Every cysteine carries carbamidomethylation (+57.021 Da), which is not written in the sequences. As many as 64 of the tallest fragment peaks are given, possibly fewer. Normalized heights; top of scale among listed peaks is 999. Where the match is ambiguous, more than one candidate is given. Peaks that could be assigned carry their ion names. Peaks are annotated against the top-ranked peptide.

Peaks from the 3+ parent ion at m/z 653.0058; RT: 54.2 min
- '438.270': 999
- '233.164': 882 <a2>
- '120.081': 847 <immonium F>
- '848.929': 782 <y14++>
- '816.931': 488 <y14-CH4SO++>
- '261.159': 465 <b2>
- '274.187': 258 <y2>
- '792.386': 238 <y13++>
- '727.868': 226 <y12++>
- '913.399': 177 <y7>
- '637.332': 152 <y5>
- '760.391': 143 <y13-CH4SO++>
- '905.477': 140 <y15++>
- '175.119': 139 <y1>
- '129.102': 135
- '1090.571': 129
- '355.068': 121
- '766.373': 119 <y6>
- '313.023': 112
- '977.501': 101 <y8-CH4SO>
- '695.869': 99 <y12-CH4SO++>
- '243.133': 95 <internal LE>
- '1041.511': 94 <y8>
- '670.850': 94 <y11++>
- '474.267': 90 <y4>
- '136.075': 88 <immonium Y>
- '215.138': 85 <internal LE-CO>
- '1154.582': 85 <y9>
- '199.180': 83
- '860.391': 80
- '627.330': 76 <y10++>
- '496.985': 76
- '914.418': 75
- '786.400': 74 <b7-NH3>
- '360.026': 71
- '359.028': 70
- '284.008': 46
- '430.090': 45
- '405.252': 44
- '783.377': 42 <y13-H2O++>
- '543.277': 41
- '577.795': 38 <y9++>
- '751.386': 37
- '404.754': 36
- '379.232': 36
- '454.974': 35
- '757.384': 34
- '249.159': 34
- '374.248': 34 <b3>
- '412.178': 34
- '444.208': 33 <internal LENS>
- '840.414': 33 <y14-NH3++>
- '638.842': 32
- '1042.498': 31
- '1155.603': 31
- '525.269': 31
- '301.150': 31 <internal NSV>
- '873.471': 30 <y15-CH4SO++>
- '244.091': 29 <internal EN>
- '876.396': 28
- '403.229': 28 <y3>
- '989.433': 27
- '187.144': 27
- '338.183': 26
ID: FLLENSVLKM[Oxidation]EYAEVR [near certain, 99%]
Chemical formula: C88H141N21O27S
Calculated monoisotopic mass: 1956.0026 Da
Measured neutral mass: 1955.996 Da
Residues whose order the peaks leave open: none

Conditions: The biological source of the sample is Homo sapiens. The protein sample was treated with trypsin for digestion. Which fragmentation method? HCD.